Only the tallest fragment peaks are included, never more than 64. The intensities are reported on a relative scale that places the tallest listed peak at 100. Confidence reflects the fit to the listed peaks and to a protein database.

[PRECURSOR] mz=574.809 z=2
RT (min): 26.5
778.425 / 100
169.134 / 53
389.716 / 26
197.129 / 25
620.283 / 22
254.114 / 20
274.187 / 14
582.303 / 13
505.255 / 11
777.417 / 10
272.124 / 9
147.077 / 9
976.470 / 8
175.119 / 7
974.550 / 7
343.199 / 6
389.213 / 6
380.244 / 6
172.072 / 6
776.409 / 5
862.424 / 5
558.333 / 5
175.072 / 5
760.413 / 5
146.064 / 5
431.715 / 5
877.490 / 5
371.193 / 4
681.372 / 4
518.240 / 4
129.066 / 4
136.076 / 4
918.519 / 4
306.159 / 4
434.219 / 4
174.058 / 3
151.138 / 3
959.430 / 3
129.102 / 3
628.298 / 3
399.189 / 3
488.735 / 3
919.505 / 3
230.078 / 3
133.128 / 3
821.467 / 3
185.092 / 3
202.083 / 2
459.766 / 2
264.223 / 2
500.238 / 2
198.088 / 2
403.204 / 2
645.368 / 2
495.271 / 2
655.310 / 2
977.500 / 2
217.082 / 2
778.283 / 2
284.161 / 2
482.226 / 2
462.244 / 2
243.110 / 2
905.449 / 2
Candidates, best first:
- SSPVPVSDTQK[+4.0251], secure
Molecular formula: C48H77[2H]4N13O19
Explained intensity: 65%
Cleavages seen: 8 of 10
Species: Homo sapiens
Measured neutral mass: 1147.603 Da
Order taken from the database: T9-Q10
Explained peaks:
778.425 / 100 <y7>
169.134 / 53 <internal-PV-CO>
389.716 / 26 <y7 2+>
197.129 / 25 <internal-PV>
620.283 / 22 <none>
254.114 / 20 <b3-H2O>
274.187 / 14 <none>
582.303 / 13 <y5>
505.255 / 11 <none>
777.417 / 10 <none>
272.124 / 9 <b3>
147.077 / 9 <a2>
976.470 / 8 <none>
175.119 / 7 <none>
974.550 / 7 <y9>
343.199 / 6 <a4>
389.213 / 6 <none>
380.244 / 6 <y3>
172.072 / 6 <none>
776.409 / 5 <none>
862.424 / 5 <none>
558.333 / 5 <none>
175.072 / 5 <b2>
760.413 / 5 <y7-H2O>
146.064 / 5 <none>
431.715 / 5 <none>
877.490 / 5 <y8>
371.193 / 4 <b4>
681.372 / 4 <y6>
518.240 / 4 <none>
129.066 / 4 <none>
136.076 / 4 <none>
918.519 / 4 <none>
306.159 / 4 <none>
434.219 / 4 <none>
174.058 / 3 <none>
151.138 / 3 <y1>
959.430 / 3 <none>
129.102 / 3 <none>
628.298 / 3 <internal-PVSDTQ>
399.189 / 3 <internal-PVSD>
488.735 / 3 <none>
919.505 / 3 <none>
230.078 / 3 <none>
133.128 / 3 <y1-H2O>
821.467 / 3 <none>
185.092 / 3 <internal-SP>
202.083 / 2 <none>
459.766 / 2 <none>
264.223 / 2 <none>
500.238 / 2 <internal-PVSDT>
198.088 / 2 <none>
403.204 / 2 <none>
645.368 / 2 <none>
495.271 / 2 <y4>
655.310 / 2 <none>
977.500 / 2 <none>
217.082 / 2 <internal-DT>
778.283 / 2 <none>
284.161 / 2 <internal-SPV>
482.226 / 2 <none>
462.244 / 2 <none>
243.110 / 2 <none>
905.449 / 2 <none>

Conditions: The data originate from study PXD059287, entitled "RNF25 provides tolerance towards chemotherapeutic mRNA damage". The sample material stems from Homo sapiens. Conditions of this sample: strain: HAP1; material: cells; dose: 5 µM; time: 4 hours; extract: diGly (ubiquitin remnant) peptide enrichment. Digestion of the proteins employed trypsin. Spectra were acquired by HCD fragmentation; the instrument was Q Exactive Plus.